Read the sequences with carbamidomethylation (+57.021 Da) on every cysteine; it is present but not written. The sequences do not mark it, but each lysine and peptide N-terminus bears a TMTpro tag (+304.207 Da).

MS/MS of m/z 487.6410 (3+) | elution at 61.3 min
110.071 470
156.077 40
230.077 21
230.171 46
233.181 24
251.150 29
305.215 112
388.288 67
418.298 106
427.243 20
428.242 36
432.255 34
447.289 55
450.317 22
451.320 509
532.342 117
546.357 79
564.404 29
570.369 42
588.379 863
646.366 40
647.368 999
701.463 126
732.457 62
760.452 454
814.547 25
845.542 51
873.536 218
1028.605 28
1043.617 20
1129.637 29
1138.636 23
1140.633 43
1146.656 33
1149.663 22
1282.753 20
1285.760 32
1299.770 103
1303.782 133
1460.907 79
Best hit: LNDLLHK (confidence 99%)
Modified residues: only the fixed ones
Formula: C54[13C]14H115N13[15N]4O17
Monoisotopic mass: 1459.9008 Da
Error: +0.3 ppm
Matched intensity: 82%
Bonds covered: 6 of 6
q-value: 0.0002
Protein: Tudor domain-containing protein 7 (Tdrd7, Q9R1R4)
Residues: 694-700
Organism: Rattus norvegicus
Observed mass: 1459.901 Da
Fragment ions:
- 647.368: b3
- 588.379: y2
- 451.320: y1
- 110.071: Imm-H
- 760.452: b4
- 873.536: b5
- 701.463: y3
- 532.342: b2
- 305.215: whole tag
- 418.298: b1
- 1460.907: precursor
- 732.457: a4
- 845.542: a5
- 570.369: y2-H2O
- 251.150: internal LH
- 814.547: y4
- 230.077: internal ND
- 1043.617: y6

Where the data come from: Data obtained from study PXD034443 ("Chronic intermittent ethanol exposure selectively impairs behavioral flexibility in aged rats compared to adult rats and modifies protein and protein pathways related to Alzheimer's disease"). The biological source of the sample is Rattus norvegicus. Conditions of this sample: material: hippocampus; time: aged (70 weeks old at start); tmt mix: ethanol gavage and water gavage rats; fraction: 14. Proteolytic enzyme: trypsin. Spectrometer: Q Exactive HF.